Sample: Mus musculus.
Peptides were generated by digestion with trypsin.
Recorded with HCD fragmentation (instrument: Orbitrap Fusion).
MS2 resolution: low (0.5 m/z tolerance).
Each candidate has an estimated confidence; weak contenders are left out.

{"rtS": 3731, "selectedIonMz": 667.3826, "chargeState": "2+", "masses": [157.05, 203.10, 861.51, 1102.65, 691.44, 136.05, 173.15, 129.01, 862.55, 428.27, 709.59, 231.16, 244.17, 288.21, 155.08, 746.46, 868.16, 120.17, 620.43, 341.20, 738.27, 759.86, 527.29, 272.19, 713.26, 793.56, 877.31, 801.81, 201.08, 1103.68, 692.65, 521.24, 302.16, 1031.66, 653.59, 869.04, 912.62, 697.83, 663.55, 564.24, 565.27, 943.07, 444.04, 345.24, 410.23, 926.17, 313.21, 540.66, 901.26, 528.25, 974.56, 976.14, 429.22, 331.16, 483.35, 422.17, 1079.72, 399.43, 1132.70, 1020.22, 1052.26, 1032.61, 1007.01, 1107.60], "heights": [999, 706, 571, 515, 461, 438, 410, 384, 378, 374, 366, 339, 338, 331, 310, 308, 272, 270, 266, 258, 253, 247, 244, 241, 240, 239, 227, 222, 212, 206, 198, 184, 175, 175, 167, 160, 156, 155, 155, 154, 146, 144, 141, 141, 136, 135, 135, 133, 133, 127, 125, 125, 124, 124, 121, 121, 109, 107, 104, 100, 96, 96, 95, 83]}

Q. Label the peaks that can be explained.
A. 129.01 is y1-H2O | 203.10 is a2 | 231.16 is b2 | 244.17 is y2 | 302.16 is b3 | 341.20 is y3 | 399.43 is b4 | 527.29 is b5 | 653.59 is y6

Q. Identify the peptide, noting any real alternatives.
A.
- ETAPKPGRGVPPK: 0.98

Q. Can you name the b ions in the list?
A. b2, b3, b4 and b5.